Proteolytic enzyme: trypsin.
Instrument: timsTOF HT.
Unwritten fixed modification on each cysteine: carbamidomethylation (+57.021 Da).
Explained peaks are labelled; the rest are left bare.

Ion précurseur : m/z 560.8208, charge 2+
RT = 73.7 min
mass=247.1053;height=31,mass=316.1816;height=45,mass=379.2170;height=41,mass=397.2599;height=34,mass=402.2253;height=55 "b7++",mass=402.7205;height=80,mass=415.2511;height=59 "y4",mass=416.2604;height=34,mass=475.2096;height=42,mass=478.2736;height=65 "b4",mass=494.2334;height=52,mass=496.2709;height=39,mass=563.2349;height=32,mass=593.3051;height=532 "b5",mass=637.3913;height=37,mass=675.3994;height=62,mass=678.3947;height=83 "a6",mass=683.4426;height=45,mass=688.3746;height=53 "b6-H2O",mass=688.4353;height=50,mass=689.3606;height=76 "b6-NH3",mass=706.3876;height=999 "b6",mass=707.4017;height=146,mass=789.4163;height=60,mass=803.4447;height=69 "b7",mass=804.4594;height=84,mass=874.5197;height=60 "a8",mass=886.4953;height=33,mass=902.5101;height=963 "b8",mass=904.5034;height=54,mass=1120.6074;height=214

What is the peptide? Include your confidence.
1. HQLVDIPVIS [0.99]

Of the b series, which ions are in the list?
b4, b5, b6, b7 and b8.

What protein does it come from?
Baseplate (A0A6M4B767, Pseudomonas phage), residues 69 to 78.